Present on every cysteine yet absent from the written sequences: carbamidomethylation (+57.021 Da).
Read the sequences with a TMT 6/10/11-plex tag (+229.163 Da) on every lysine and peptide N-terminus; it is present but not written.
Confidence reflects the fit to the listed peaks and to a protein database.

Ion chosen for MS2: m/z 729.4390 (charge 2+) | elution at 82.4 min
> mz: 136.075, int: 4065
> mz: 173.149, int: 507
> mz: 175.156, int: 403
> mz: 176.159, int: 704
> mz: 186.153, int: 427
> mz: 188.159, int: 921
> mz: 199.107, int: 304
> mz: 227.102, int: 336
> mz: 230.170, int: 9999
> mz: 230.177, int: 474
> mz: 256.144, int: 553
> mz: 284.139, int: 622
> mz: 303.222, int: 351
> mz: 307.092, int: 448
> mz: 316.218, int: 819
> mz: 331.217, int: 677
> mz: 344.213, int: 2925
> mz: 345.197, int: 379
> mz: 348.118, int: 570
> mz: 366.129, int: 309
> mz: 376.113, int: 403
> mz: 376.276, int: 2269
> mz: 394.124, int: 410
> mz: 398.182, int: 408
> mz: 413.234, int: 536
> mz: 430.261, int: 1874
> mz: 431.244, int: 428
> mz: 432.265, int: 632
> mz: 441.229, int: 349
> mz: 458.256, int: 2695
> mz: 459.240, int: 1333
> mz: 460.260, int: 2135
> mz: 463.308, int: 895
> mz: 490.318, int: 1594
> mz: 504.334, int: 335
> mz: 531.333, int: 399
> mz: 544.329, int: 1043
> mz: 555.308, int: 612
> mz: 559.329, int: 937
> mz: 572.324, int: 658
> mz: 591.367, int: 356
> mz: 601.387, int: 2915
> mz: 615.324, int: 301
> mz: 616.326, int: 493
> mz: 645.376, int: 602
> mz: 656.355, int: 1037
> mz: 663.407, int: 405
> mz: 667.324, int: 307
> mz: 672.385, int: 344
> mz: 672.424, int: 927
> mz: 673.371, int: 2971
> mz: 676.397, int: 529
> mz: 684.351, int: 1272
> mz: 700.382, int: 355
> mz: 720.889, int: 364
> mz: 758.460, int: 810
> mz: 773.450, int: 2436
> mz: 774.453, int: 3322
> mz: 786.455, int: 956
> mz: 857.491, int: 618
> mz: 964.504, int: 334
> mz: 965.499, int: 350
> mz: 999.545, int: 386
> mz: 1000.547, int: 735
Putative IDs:
#1 TEVNIAPGAK - 99%
Mods: only the fixed ones
Chemical formula: C59[13C]8H114N14[15N]2O19
Mass error: -1.4 ppm
Explained intensity: 40%
Bonds covered: 8 of 9
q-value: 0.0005
Measured neutral mass: 1456.863 Da
Residues the ladder does not order: G8-A9
Peak identities:
mz,ion
230.170,intact tag
303.222,a1
331.217,b1
376.276,y1
432.265,a2
460.260,b2
504.334,y3
531.333,a3
559.329,b3
601.387,y4
645.376,a4
672.424,y5
673.371,b4
758.460,a5
786.455,b5
857.491,b6
Probable co-eluting peptide: NNPEPWNK, 2+, precursor 728.90. Ions: b2 458.256, y2 490.318, b3 555.308, y3 676.397, b4 684.351, y4 773.450, y6 999.545

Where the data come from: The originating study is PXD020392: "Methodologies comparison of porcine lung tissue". Biological source: Sus scrofa domesticus. Recorded for this sample: material: lung tissue; tmt mix: control and hydrogen sulfide inhalation lung samples; fraction: fraction 4. Proteins were subjected to digestion with trypsin. Instrument and fragmentation method: Orbitrap Fusion Lumos, HCD.